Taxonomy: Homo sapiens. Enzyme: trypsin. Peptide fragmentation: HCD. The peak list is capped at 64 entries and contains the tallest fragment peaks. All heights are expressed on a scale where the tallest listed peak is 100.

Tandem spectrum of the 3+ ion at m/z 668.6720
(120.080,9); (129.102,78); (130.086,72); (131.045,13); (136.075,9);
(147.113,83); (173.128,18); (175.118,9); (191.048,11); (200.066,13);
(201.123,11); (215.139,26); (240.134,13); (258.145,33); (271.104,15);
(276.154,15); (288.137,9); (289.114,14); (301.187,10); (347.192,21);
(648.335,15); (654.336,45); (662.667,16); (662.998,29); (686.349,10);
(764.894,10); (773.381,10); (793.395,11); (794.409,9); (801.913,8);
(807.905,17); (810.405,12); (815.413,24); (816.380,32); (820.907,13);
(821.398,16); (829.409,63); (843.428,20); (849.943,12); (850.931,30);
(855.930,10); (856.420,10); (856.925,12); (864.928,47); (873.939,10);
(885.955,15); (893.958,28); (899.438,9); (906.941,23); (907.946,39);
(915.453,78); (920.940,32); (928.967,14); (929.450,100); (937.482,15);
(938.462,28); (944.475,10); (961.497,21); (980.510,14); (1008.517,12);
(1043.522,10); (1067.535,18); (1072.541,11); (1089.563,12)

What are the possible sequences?
[Carbamyl]-SSALREEVQSLREEAEK (confidence 0.99)

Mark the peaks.
b16^2 929.450, y1 147.113, y1-18 129.102, b8 915.453, y1-17 130.086, b14^2 829.409, b15^2 864.928, y2-18 258.145, b7 816.380, b16-17^2 920.940, p-17^3 662.998, y15^2 893.958, y8 961.497, y3 347.192, internal-SL-28 173.128, p-18^3 662.667, y16^2 937.482, b3-18 271.104, y2 276.154, b3 289.114, y16-17^2 928.967, b2-18 200.066, b1 131.045, b14-17^2 820.907, y9 1089.563, b15-17^2 isotope 856.925, y14-17^2 849.943, internal-SL 201.123, y13-17^2 793.395, y9-17 1072.541, b9 1043.522, b15-17^2 856.420, b13^2 764.894, y8-17 944.475, b15-18^2 855.930, y13^2 801.913

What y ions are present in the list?
y1, y2, y3, y8, y9, y13, y15 and y16.

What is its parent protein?
Nuclear mitotic apparatus protein 1 (NUMA1, Q14980), residues 1287 to 1303.

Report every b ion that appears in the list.
b1, b3, b7, b8, b9, b13, b14, b15 and b16.